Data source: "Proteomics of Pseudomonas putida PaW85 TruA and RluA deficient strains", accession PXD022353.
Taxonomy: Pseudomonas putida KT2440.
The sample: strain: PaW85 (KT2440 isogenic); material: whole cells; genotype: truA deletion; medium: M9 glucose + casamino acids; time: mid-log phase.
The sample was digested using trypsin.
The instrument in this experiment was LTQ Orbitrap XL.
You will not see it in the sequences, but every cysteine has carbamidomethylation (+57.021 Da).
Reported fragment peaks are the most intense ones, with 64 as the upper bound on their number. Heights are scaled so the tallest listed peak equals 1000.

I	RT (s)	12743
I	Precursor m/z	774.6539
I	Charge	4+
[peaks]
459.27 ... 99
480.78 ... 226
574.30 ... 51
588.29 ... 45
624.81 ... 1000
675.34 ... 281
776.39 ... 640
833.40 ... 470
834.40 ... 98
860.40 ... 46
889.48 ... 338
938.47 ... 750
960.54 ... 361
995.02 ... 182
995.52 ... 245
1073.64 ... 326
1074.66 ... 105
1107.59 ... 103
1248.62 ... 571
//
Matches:
  YRANPDYFAGKPAVDPLIFAITTDANVR: 0.90
Elemental formula: C142H215N37O41
Error: -0.4 ppm
Explained intensity: 54%
Cleavages seen: 9 of 27
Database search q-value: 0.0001
Protein match: Periplasmic dipeptide transport protein (dppA-IV, Q88C98)
Position in protein: 219-246
Order not shown by the fragments: Y1-D15, F19-A20, A25-R28
Interpreted peaks: 459.27: y4, 574.30: y5, 588.29: b16 3+, 675.34: y6, 776.39: y7, 833.40: b15 2+, 889.48: y8, 938.47: b17 2+, 995.02: b18 2+, 995.52: b18 2+ M+1, 1107.59: y10